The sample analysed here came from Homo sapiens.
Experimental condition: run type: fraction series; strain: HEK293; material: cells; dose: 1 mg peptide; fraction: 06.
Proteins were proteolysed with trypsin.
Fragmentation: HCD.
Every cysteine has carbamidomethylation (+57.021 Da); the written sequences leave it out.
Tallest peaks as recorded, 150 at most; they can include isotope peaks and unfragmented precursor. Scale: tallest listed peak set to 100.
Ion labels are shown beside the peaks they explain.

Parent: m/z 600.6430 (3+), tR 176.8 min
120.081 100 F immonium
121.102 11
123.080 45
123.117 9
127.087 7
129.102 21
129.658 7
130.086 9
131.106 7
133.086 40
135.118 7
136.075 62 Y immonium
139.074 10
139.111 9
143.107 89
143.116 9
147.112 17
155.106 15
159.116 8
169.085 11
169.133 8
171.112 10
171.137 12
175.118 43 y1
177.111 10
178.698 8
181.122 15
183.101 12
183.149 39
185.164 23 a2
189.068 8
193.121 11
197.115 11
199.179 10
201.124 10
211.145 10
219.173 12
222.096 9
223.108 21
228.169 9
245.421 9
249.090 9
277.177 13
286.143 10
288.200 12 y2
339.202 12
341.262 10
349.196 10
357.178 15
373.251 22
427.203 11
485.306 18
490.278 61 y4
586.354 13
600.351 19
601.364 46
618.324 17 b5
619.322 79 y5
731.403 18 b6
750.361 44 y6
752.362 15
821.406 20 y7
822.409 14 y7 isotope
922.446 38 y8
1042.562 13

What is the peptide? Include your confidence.
LVYQNIFTAMQ(deam)AMIR (0.99)

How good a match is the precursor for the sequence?
Calculation gives m/z 600.6443, hence an error of -2.1 ppm.